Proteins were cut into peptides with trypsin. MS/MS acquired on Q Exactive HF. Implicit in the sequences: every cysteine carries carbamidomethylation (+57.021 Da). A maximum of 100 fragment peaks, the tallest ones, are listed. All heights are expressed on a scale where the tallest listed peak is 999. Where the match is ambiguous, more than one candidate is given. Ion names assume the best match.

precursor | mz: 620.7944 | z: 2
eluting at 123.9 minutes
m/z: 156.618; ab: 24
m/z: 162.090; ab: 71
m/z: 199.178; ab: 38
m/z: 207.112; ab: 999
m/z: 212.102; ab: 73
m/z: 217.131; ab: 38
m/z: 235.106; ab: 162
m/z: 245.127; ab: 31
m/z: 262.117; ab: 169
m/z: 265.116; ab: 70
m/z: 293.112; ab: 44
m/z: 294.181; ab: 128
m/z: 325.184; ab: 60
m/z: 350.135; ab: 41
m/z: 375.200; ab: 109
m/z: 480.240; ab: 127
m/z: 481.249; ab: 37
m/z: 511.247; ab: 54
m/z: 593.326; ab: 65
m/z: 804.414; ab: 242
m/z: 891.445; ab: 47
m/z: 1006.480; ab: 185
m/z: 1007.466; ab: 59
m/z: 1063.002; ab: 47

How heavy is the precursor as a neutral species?
1239.574 Da, calculated as (m/z − 1.00728) × 2.

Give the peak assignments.
a2 (207.112) | internal-PN (212.102) | b2 (235.106) | y2 (294.181) | internal-PNL (325.184) | b3 (350.135) | y4 (480.240) | internal-PNLGE (511.247) | y5 (593.326) | y7 (804.414) | y8 (891.445) | y9 (1006.480)

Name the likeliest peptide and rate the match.
SFDSPNLGEFK
Confidence in the match: high

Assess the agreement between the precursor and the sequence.
Compared with the calculated m/z (620.7959), the error amounts to -2.4 ppm.